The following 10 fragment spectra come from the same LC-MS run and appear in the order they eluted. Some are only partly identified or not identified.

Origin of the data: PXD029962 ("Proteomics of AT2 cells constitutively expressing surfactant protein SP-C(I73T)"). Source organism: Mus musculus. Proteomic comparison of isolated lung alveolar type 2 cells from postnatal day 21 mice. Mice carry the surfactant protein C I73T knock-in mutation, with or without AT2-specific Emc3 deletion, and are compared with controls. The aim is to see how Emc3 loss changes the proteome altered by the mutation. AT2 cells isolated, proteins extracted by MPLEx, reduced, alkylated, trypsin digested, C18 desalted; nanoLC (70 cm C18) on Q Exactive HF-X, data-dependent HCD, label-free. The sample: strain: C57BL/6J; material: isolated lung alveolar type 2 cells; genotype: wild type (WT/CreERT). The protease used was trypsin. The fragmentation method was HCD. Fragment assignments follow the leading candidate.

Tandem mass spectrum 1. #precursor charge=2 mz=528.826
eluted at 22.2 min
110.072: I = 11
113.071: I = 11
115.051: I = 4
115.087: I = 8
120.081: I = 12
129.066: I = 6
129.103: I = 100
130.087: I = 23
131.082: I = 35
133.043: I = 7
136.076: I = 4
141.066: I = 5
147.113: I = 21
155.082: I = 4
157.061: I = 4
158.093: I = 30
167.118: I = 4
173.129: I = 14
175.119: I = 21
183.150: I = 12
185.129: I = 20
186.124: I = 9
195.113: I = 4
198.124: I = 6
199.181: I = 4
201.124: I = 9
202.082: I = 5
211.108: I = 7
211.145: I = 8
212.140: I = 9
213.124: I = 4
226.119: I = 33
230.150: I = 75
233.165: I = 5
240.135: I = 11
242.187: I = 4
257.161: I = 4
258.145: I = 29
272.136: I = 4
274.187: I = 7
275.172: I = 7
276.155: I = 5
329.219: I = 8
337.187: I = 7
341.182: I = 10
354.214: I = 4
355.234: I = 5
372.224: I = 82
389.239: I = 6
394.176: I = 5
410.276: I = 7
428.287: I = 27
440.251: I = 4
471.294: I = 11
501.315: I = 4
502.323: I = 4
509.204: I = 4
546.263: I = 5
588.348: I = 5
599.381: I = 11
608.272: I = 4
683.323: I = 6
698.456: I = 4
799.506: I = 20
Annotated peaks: 129.103 = y1-H2O; 130.087 = y1-NH3; 131.082 = a1; 147.113 = y1; 173.129 = internal VT-CO; 198.124 = internal PQ-CO; 201.124 = internal VT; 226.119 = internal PQ; 230.150 = a2; 240.135 = b2-H2O; 257.161 = y2-H2O; 258.145 = b2; 275.172 = y2; 329.219 = internal TVK; 341.182 = b3-H2O; 354.214 = y3-H2O; 372.224 = y3; 428.287 = internal VTVK; 440.251 = b4-H2O; 471.294 = y4; 698.456 = y6; 799.506 = y7
Proposed sequence: [Carbamidomethyl]-TVTVKVPQK
How sure: likely

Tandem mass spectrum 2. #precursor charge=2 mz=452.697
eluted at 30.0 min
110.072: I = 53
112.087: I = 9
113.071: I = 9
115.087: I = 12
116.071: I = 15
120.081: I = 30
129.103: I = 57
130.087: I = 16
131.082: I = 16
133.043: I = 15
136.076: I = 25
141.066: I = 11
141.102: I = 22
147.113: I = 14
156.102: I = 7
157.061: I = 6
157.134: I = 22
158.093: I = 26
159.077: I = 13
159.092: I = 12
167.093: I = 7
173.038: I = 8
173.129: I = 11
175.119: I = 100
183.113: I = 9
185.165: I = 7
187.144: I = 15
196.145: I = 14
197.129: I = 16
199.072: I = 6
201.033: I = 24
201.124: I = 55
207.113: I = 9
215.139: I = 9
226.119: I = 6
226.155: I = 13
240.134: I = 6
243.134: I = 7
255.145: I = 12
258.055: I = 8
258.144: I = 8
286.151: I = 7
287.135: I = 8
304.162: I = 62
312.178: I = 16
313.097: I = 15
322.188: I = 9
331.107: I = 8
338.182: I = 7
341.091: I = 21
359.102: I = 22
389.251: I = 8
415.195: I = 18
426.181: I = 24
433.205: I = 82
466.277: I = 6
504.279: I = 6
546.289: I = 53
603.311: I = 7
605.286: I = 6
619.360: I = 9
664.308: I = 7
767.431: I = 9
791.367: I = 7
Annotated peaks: 112.087 = imm R-NH3; 158.093 = y1-NH3; 173.038 = a2; 175.119 = y1; 201.033 = b2; 258.055 = b3; 286.151 = y2-H2O; 287.135 = y2-NH3; 304.162 = y2; 331.107 = a4; 341.091 = b4-H2O; 359.102 = b4; 415.195 = y3-H2O; 433.205 = y3; 546.289 = y4
Proposed sequence: C[Pyro-carbamidomethyl]GGTLEER
How sure: likely

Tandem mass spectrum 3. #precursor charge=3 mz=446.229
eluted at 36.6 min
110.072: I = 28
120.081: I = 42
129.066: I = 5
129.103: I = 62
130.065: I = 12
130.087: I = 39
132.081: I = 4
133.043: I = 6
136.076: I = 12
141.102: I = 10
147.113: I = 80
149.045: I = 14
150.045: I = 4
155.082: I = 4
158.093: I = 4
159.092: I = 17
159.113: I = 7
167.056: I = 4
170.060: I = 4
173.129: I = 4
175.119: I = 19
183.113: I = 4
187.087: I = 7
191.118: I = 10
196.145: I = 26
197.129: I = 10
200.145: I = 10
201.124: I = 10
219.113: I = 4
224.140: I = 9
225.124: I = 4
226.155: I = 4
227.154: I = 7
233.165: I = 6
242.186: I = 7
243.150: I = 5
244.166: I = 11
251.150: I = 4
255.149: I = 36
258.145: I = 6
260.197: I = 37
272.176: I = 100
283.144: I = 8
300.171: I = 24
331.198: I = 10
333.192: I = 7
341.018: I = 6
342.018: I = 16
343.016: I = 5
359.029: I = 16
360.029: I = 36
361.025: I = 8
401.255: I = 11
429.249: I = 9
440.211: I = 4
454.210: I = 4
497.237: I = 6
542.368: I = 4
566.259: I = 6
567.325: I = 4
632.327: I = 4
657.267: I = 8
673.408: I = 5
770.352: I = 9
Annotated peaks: 110.072 = imm H; 129.103 = y1-H2O; 130.087 = y1-NH3; 133.043 = imm C(cam); 147.113 = y1; 224.140 = b2-H2O; 225.124 = b2-NH3; 226.155 = y2-H2O; 244.166 = y2; 331.198 = y3; 454.210 = b8++; 497.237 = b5; 567.325 = y5; 657.267 = b6; 770.352 = b7
Proposed sequence: QLGS[Dehydrated]EC[Carbamidomethyl]LHVSPK
How sure: possible
Other contenders: QLGSE[Dehydrated]C[Carbamidomethyl]LHVSPK (possible)

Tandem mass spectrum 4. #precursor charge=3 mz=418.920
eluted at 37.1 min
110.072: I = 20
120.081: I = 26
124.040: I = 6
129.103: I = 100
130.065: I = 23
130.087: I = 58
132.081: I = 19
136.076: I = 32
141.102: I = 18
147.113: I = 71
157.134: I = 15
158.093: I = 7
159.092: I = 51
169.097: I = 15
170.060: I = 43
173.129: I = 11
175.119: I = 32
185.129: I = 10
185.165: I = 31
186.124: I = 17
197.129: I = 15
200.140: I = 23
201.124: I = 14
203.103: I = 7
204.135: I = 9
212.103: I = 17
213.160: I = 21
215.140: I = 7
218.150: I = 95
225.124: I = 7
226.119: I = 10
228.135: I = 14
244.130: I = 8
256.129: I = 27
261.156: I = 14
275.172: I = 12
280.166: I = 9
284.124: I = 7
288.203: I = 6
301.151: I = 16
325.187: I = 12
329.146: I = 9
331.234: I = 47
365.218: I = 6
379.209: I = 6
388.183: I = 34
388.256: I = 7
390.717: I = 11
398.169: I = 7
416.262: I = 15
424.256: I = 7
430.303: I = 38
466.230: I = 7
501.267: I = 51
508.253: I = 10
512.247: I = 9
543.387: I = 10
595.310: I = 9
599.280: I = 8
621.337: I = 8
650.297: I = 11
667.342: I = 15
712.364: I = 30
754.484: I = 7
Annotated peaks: 129.103 = y1-H2O; 130.087 = y1-NH3; 147.113 = y1; 173.129 = a2; 200.140 = y2-H2O; 201.124 = b2; 218.150 = y2; 325.187 = internal PNI; 331.234 = y3; 388.183 = internal SK[Carbamidomethyl]D; 424.256 = internal PNIV; 430.303 = y4; 501.267 = b4; 512.247 = internal K[Carbamidomethyl]DPN; 543.387 = y5; 712.364 = b6; 754.484 = y7
Proposed sequence: LSK[Carbamidomethyl]DPNIVIAK
How sure: possible
Other contenders: [Carbamidomethyl]-LSKDPNIVIAK (unlikely)

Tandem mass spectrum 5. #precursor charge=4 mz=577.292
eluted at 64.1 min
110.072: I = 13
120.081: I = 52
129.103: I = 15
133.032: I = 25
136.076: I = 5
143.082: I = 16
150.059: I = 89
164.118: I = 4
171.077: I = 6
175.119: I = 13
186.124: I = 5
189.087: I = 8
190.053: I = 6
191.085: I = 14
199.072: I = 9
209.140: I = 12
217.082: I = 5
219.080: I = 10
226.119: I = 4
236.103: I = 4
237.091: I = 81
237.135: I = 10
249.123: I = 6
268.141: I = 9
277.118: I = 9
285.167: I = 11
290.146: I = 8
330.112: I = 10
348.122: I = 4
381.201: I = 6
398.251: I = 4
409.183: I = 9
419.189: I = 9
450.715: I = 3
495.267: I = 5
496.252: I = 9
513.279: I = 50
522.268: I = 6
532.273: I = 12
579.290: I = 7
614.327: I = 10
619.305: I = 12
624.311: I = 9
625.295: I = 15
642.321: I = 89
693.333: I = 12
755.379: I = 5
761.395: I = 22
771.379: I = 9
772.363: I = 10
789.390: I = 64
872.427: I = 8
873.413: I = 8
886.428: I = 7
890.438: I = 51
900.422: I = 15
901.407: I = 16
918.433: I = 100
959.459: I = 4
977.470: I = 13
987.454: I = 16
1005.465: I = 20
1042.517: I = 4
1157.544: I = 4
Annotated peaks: 110.072 = imm H; 175.119 = y1; 209.140 = a2; 237.135 = b2; 290.146 = y2; 409.183 = b4; 419.189 = y3; 522.268 = b5; 532.273 = y4; 579.290 = b6; 619.305 = y5; 624.311 = b13-NH3++; 693.333 = b7; 886.428 = y8; 1042.517 = y10; 1157.544 = y11
Proposed sequence: HVGDLGNVTAGKDGVAN[Ammonia-loss]VSIEDR
How sure: unlikely

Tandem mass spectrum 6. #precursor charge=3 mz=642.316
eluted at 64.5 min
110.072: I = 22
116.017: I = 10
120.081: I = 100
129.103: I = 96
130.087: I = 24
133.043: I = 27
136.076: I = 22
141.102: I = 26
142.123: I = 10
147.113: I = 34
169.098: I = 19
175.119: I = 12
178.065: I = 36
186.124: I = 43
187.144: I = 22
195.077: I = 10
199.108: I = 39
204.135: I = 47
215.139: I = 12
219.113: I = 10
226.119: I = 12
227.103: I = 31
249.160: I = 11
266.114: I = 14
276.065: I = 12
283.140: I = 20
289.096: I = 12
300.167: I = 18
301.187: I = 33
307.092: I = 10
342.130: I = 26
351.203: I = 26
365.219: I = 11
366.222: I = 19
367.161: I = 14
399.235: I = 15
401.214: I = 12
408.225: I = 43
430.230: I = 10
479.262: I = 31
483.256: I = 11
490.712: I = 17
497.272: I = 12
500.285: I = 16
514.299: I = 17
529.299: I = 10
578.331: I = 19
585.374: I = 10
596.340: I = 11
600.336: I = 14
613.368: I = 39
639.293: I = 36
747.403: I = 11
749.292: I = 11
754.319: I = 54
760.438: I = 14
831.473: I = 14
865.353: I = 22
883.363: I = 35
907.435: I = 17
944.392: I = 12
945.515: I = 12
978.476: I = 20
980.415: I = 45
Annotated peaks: 120.081 = imm F; 129.103 = y1-H2O; 130.087 = y1-NH3; 133.043 = imm C(cam); 147.113 = y1; 186.124 = y2-H2O; 187.144 = a2; 199.108 = internal PE-CO; 204.135 = y2; 215.139 = b2; 219.113 = internal FA; 227.103 = internal PE; 276.065 = internal DC[Carbamidomethyl]; 283.140 = internal ANP; 289.096 = internal C[Carbamidomethyl]AG; 300.167 = internal NK[Carbamidomethyl]; 301.187 = a3; 342.130 = internal PED; 351.203 = y3; 399.235 = internal NK[Carbamidomethyl]V; 401.214 = internal TNK[Carbamidomethyl]; 408.225 = y4; 479.262 = y5; 490.712 = y9++; 497.272 = b4-NH3; 500.285 = internal TNK[Carbamidomethyl]V; 514.299 = b4; 585.374 = a5; 596.340 = b5-NH3; 613.368 = b5; 639.293 = y6; 754.319 = y7; 760.438 = b6; 831.473 = b7; 865.353 = y8-H2O; 883.363 = y8; 945.515 = b8; 980.415 = y9
Proposed sequence: ITNK[Carbamidomethyl]VFANPEDC[Carbamidomethyl]AGFGK
How sure: possible
Other contenders: [Carbamidomethyl]-ITNKVFANPEDC[Carbamidomethyl]AGFGK (unlikely)

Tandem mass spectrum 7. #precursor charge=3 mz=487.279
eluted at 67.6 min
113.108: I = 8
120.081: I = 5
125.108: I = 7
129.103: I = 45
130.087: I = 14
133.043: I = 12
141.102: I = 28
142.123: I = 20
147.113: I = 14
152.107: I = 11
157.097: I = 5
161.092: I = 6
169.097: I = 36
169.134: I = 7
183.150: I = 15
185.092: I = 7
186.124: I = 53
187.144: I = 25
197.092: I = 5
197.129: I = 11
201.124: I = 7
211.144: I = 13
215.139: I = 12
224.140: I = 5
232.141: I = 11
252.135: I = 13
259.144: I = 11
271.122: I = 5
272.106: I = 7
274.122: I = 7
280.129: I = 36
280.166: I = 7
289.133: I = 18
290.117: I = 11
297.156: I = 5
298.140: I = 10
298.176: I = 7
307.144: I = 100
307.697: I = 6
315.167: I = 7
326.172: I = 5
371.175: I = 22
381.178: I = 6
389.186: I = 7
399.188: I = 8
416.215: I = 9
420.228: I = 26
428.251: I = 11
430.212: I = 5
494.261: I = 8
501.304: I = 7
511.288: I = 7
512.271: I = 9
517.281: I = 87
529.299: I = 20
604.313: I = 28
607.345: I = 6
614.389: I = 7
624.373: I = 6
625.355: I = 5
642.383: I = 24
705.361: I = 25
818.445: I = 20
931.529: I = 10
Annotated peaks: 129.103 = y1-H2O; 130.087 = y1-NH3; 133.043 = imm C(cam); 147.113 = y1; 157.097 = internal SP-CO; 183.150 = internal PL-CO; 185.092 = internal SP; 187.144 = a2; 197.129 = b2-H2O; 211.144 = internal PL; 215.139 = b2; 259.144 = y4++; 274.122 = internal LC[Carbamidomethyl]; 280.166 = internal SPL-H2O; 289.133 = y2-H2O; 290.117 = y2-NH3; 297.156 = internal EK[Carbamidomethyl]-H2O; 298.176 = internal SPL; 307.144 = y2; 315.167 = internal EK[Carbamidomethyl]; 326.172 = b3-H2O; 371.175 = internal PLC[Carbamidomethyl]; 416.215 = internal TEK[Carbamidomethyl]; 420.228 = y3; 428.251 = internal EK[Carbamidomethyl]I; 501.304 = a4; 511.288 = b4-H2O; 512.271 = b4-NH3; 517.281 = y4; 529.299 = b4; 604.313 = y5; 614.389 = a5; 624.373 = b5-H2O; 625.355 = b5-NH3; 642.383 = b5; 705.361 = y6; 818.445 = y7; 931.529 = y8
Proposed sequence: LTEK[Carbamidomethyl]ILTSPLC[Carbamidomethyl]K
How sure: likely

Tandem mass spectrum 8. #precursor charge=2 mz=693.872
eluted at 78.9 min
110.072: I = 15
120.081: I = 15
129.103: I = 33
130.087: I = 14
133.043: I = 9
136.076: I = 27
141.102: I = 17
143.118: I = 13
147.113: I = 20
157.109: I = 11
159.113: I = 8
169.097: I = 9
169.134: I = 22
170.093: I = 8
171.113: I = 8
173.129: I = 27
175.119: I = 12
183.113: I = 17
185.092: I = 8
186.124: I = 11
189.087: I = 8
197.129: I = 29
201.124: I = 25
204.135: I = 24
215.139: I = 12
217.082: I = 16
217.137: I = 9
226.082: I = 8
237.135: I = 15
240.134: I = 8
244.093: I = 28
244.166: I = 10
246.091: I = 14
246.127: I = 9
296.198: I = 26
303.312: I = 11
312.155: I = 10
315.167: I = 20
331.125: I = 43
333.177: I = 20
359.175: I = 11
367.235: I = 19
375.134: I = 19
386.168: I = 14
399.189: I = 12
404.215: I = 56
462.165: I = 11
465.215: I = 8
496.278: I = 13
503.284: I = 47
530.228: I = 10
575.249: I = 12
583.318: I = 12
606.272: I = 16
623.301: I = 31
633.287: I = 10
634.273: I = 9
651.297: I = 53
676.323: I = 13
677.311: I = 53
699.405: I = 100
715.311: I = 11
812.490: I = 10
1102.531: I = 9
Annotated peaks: 129.103 = y1-H2O; 130.087 = y1-NH3; 147.113 = y1; 173.129 = a2; 183.113 = b2-H2O; 201.124 = b2; 296.198 = internal PVV; 312.155 = b3-H2O; 315.167 = y2-H2O; 331.125 = internal SEN; 333.177 = y2; 359.175 = internal NMI; 367.235 = internal PVVA; 375.134 = internal ENM; 404.215 = y3; 462.165 = internal SENM; 503.284 = y4; 575.249 = b5; 699.405 = y6; 812.490 = y7
Proposed sequence: ISENMIPVVAE[Carbamidomethyl]K
How sure: likely
Other contenders: ISENMIPVVAEK[Carbamidomethyl] (unlikely)

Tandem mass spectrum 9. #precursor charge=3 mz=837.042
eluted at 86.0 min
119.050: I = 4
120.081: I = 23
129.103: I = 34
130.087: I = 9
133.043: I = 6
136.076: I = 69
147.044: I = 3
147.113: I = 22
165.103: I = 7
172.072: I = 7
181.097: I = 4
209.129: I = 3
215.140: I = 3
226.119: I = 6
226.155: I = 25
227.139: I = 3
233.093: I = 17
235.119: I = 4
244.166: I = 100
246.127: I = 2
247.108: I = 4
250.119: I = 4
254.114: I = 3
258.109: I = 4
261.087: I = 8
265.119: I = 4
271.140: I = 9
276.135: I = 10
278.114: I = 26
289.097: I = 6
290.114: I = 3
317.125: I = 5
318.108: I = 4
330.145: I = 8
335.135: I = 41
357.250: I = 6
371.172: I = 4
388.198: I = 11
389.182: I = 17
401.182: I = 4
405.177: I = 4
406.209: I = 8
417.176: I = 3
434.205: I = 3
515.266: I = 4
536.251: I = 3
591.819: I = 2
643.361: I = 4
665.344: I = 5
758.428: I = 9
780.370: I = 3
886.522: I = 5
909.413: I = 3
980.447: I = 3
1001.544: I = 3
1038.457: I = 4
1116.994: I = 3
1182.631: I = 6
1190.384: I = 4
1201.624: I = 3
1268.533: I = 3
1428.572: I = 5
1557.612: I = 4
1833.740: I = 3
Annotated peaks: 120.081 = imm F; 129.103 = y1-H2O; 130.087 = y1-NH3; 133.043 = imm C(cam); 136.076 = imm Y; 147.113 = y1; 172.072 = internal NG; 226.155 = y2-H2O; 227.139 = y2-NH3; 244.166 = y2; 250.119 = a2; 261.087 = b2-NH3; 271.140 = internal NGV; 276.135 = internal FQ; 278.114 = b2; 289.097 = internal C[Carbamidomethyl]Q; 317.125 = b3-H2O; 318.108 = b3-NH3; 335.135 = b3; 357.250 = y3; 406.209 = a4; 417.176 = b4-NH3; 434.205 = b4; 665.344 = y12++; 758.428 = y7; 886.522 = y8; 1001.544 = y9; 1038.457 = y17++; 1201.624 = y11
Proposed sequence: YNGVFQEC[Carbamidomethyl]C[Carbamidomethyl]QAEDKGAC[Carbamidomethyl]LLPK with a sodium ion in place of a proton (+21.982 Da); the site is not settled
How sure: probable

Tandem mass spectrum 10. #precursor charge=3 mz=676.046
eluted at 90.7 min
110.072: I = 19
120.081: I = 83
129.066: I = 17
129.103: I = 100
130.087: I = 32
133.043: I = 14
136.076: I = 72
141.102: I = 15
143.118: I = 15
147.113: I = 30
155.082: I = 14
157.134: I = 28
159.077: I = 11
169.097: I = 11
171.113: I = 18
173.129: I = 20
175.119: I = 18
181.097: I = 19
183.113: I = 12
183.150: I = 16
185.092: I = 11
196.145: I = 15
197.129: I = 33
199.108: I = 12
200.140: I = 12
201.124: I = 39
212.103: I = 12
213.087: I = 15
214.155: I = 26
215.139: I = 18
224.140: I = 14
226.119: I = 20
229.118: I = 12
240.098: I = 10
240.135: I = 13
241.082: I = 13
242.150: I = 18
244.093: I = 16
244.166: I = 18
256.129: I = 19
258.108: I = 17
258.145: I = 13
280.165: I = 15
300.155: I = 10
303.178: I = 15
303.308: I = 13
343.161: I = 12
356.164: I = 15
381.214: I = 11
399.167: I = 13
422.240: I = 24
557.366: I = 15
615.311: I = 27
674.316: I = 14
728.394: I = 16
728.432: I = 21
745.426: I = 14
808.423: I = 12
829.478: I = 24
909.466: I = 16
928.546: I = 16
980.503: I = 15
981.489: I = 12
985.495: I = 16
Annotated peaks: 129.103 = y1-H2O; 130.087 = y1-NH3; 147.113 = y1; 256.129 = b2-NH3; 557.366 = y5; 615.311 = b5; 728.394 = b6; 728.432 = y7; 829.478 = y8; 928.546 = y9; 985.495 = b8
Proposed sequence: [Carbamidomethyl]-SKVDQIQEIVTGNPTVIK
How sure: unlikely
Other contenders: SK[Carbamidomethyl]VDQIQEIVTGNPTVIK (unlikely)